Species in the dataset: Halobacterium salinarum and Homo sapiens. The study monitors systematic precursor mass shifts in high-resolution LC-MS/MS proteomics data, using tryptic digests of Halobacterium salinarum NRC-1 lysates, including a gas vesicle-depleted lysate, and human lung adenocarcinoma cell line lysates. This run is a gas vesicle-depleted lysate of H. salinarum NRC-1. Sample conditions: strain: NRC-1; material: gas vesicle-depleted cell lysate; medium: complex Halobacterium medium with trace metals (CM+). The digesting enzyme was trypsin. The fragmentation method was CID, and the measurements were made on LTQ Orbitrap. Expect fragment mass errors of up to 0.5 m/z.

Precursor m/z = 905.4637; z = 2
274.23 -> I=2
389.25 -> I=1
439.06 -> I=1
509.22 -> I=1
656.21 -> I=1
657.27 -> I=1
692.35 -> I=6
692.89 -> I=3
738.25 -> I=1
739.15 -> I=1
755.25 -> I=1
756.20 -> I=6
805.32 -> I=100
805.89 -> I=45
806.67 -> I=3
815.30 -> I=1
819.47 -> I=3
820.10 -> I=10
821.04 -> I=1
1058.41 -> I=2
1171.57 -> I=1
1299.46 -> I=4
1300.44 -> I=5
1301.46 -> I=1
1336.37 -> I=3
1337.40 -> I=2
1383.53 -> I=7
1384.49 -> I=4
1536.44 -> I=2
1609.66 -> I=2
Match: TVPEPDLGADDVLVDVR, probability 0.90
Chemical formula: C78H128N20O29; Precursor mass error: -1.5 ppm; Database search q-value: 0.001; From protein: Alcohol dehydrogenase (adh4, Q9HP38); Location: 19-35; Taxon: Halobacterium salinarum; Observed mass: 1808.913 Da; Residues whose order the peaks leave open: T1-V2, P3-E4, P5-L7, G8-D10, D11-R17
Labelled peaks: [(815.30, "y7"), (1058.41, "y10"), (1383.53, "y13"), (692.35, "y13²⁺"), (805.32, "y15²⁺"), (1384.49, "y13+i")]